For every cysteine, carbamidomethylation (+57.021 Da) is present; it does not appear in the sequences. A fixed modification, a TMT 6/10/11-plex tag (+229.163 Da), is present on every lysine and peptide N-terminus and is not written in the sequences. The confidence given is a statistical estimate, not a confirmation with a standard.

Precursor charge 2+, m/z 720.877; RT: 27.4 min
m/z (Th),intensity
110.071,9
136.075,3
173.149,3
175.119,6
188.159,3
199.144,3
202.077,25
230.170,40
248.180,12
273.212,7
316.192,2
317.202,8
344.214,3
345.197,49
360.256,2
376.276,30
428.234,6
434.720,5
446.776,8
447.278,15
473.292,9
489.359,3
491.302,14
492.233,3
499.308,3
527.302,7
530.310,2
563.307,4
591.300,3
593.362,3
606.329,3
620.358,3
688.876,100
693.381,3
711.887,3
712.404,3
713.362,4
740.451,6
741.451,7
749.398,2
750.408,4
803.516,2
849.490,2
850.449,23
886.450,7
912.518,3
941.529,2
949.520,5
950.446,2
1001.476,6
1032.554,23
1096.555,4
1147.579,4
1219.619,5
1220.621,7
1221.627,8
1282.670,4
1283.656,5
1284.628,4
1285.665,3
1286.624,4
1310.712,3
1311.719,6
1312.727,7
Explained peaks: 688.88 -> p-CH4SO 2+ | 345.20 -> b(1) | 230.17 -> intact tag | 376.28 -> y(1) | 850.45 -> y(5) | 1032.55 -> y(7)-CH4SO | 491.30 -> y(2) | 473.29 -> y(2)-H2O | 317.20 -> a(1) | 527.30 -> b(3)-CH4SO | 886.45 -> b(6)-CH4SO | 1001.48 -> b(7)-CH4SO | 428.23 -> b(2)-CH4SO | 949.52 -> y(6) | 1096.56 -> y(7) | 563.31 -> a(3) | 492.23 -> b(2) | 606.33 -> y(3) | 591.30 -> b(3) | 950.45 -> b(6)
Proposed peptide: N[+0.9840]M[+15.9949]VPFDDK (confidence 99%)
PTMs: deamidation on N1 and oxidation on M2
Backbone bonds with an ion: 6 of 7
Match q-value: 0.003
Neutral mass: 1439.739 Da
Order not fixed by the main ion series: P4-F5

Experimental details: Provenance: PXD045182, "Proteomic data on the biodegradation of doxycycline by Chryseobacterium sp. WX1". The specimen is from Chryseobacterium sp. P567. The sample: strain: WX1; material: cells; time: 24 h; medium: doxycycline degradation medium. The digest was prepared with trypsin. Fragmentation was carried out by HCD, with Orbitrap Exploris 480 as the instrument.